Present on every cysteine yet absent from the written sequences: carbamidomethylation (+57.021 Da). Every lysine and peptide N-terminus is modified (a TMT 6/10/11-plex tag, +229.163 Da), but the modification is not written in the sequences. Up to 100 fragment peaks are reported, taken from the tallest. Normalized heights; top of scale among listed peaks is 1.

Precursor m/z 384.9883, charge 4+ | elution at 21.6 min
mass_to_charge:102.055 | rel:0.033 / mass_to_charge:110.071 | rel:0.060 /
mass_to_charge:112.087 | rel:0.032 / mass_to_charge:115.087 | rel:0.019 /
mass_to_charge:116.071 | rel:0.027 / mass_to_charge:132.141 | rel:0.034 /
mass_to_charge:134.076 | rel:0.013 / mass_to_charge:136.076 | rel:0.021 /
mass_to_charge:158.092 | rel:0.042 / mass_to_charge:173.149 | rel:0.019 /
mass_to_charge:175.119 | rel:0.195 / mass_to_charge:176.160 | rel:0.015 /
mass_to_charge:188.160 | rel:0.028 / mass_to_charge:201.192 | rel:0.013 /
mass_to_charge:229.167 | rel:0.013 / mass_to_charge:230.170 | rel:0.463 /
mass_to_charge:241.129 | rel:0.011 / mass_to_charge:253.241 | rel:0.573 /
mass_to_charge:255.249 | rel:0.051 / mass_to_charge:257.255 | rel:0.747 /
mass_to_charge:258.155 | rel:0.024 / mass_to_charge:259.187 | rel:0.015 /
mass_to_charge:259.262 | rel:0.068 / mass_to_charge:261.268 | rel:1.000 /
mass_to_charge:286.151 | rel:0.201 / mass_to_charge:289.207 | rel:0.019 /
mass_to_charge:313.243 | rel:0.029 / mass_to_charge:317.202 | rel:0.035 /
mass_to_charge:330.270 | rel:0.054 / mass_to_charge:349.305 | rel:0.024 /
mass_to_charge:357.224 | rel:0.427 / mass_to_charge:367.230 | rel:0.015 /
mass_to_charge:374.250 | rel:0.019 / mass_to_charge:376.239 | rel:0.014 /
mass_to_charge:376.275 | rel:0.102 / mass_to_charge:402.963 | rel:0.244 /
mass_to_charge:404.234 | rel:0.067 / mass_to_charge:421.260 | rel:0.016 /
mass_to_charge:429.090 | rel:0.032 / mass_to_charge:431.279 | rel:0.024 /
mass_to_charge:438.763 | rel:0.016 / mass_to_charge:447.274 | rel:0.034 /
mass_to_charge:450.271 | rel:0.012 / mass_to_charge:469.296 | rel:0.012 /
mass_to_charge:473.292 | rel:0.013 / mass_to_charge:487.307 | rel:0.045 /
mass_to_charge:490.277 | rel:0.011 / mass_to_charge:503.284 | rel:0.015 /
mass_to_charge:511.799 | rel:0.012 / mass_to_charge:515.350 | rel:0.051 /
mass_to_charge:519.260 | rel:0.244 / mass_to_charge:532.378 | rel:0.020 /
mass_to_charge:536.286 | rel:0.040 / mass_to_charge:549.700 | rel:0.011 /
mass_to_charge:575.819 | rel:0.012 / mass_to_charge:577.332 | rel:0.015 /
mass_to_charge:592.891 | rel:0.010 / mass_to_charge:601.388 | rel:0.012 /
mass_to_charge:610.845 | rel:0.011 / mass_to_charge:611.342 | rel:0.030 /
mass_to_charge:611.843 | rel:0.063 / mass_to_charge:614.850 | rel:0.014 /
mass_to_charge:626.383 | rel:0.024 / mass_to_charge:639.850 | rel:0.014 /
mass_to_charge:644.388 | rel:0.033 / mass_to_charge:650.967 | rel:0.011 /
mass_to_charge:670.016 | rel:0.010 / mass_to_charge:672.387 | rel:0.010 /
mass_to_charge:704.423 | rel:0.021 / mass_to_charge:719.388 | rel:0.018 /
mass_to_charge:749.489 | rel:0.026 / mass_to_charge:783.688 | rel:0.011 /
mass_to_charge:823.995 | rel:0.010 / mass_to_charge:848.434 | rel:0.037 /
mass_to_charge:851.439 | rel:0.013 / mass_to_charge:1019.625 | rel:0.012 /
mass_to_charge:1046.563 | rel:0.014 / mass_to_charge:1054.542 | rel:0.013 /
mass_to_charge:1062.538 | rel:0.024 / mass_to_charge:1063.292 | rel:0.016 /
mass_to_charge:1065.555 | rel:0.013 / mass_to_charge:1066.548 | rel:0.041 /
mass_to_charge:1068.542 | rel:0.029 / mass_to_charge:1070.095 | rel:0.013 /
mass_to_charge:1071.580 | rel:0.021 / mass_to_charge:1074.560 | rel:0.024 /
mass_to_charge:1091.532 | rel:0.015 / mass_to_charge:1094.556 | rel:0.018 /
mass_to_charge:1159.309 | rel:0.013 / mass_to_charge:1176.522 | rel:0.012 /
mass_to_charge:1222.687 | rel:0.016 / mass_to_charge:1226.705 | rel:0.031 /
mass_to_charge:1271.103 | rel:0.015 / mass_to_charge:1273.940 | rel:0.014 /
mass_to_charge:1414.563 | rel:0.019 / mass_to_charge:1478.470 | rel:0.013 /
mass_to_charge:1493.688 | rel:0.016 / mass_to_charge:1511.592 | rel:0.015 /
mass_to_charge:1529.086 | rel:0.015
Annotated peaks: [(175.119, "y1"), (532.378, "y2"), (317.202, "b1"), (404.234, "b2"), (519.260, "b3"), (438.763, "b4²⁺"), (503.284, "b5²⁺"), (158.092, "y1-NH3"), (515.350, "y2-NH3"), (644.388, "y3-NH3"), (289.207, "a1"), (376.239, "a2"), (102.055, "immonium E"), (112.087, "immonium R-NH3"), (230.170, "tag ion")]
Best hit: SSDKEKR (0.90)
Calculated monoisotopic mass: 1535.9240 Da
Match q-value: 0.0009
Precursor neutral mass: 1535.924 Da

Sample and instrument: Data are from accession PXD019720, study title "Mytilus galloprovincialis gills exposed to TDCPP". The sample derives from Mytilus galloprovincialis. Gill proteins extracted in urea/thiourea/CHAPS, pooled (4 gills), acetone-precipitated, reduced, alkylated, trypsin-digested, TMT6plex-labelled, high-pH reversed-phase fractionated (8 fractions); nanoLC-MS/MS on an LTQ Orbitrap Elite. The sample: run type: fraction series; material: gills; mixed conditions: control, solvent control (acetone) and TDCPP 10 µg/L at 7 and 28 days; extract: high pH reversed-phase peptide fraction; fraction: fraction 5. Proteolysis was carried out with trypsin. The instrument used was LTQ Orbitrap Elite.